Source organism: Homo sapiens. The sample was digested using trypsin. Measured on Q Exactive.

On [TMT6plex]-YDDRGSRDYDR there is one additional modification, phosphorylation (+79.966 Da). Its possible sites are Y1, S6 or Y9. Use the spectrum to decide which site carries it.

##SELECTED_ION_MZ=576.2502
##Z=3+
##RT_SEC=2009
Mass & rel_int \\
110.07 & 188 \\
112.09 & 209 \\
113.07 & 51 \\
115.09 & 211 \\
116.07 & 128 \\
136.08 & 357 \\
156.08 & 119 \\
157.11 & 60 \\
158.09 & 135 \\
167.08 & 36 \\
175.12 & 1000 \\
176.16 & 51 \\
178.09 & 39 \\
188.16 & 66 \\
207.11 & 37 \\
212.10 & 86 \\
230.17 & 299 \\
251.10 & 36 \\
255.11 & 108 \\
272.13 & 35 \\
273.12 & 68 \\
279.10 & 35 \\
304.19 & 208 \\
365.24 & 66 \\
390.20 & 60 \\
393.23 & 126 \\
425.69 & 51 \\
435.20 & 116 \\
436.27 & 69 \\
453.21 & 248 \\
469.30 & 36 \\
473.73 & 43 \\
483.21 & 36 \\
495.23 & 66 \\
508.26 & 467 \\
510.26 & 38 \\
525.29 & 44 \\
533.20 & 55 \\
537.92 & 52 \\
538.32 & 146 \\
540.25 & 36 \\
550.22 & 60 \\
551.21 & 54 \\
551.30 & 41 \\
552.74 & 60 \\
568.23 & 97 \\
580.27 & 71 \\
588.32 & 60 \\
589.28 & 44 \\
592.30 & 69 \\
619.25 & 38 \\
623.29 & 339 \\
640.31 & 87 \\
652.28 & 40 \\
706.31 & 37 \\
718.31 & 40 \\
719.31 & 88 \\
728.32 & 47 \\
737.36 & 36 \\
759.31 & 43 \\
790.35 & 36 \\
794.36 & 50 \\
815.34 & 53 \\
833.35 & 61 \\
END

Evidence: y3 at 453.21 and y4 at 568.23. Fits S6. Does not fit Y9. Agreement with b1 at 393.23, b2 at 508.26 and b3 at 623.29 is found for S6 but not for Y1. Result: site S6, [TMT6plex]-YDDRGS[Phospho]RDYDR.

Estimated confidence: 99%
Labelled peaks:
112.09: imm R-NH3
136.08: imm Y
157.11: y1-H2O
158.09: y1-NH3
175.12: y1
230.17: whole tag
251.10: int DY-CO
272.13: y2-H2O
273.12: y2-NH3
279.10: int DY
365.24: a1
390.20: b4 2+
393.23: b1
425.69: y7-H3PO4 2+
435.20: y3-H2O
453.21: y3
508.26: b2
550.22: y4-H2O
551.21: y4-NH3
568.23: y4
623.29: b3